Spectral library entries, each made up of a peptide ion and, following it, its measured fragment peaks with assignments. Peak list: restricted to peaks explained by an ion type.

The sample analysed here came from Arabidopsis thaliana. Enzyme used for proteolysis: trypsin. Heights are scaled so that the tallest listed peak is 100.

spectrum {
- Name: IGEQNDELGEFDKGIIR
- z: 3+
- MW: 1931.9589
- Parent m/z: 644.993
Product m/z;norm. int.;Ion
143.118;8;a2
159.078;4;internal GE-CO
171.112;13;b2
175.119;11;y1
187.071;10;internal GE
243.134;5;internal EL
341.106;10;internal NDE-H2O
359.119;9;internal NDE
424.751;12;y7^2+
458.309;21;y4
517.782;48;y9^2+
574.325;14;y10^2+
586.405;33;y5
629.843;8;y11-H2O^2+
638.848;15;y11^2+
696.356;19;y12^2+
753.380;40;y13^2+
808.900;47;y14-NH3^2+
817.407;23;y14^2+
848.502;17;y7
901.929;16;y16-NH3^2+
910.440;100;y16^2+
977.542;12;y8
1034.563;60;y9
}
Match confidence: very strong